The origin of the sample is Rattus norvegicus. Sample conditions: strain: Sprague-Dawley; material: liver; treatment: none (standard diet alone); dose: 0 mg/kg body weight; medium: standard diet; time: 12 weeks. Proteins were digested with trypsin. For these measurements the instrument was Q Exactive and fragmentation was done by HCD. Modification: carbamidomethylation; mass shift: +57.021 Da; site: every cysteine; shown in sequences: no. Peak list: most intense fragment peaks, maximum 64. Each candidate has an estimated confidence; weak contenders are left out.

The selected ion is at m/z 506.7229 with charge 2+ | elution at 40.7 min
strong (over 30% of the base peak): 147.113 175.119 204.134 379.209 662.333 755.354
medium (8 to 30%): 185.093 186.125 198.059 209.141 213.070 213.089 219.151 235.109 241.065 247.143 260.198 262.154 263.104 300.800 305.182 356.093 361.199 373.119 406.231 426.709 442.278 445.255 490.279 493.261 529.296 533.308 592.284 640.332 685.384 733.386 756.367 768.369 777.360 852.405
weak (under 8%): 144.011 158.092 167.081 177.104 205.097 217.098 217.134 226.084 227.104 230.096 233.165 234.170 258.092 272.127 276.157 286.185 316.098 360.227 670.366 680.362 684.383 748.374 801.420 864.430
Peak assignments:
- 147.11: y_1
- 186.13: y_2-H2O
- 204.13: y_2
- 230.10: a_2
- 258.09: b_2
- 305.18: y_3
- 373.12: b_3
- 406.23: y_4
- 426.71: y_8++
- 493.26: y_5
- 640.33: y_6
- 755.35: y_7
- 852.41: y_8
Leading candidate: CPDFSTTGK
Probability correct: 0.99
Modified residues: only the fixed ones | Elemental formula: C42H65N11O16S | Precursor mass error: -1.9 ppm | Intensity explained: 28% | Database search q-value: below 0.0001 | Precursor neutral mass: 1011.431 Da | Order not fixed by the main ion series: none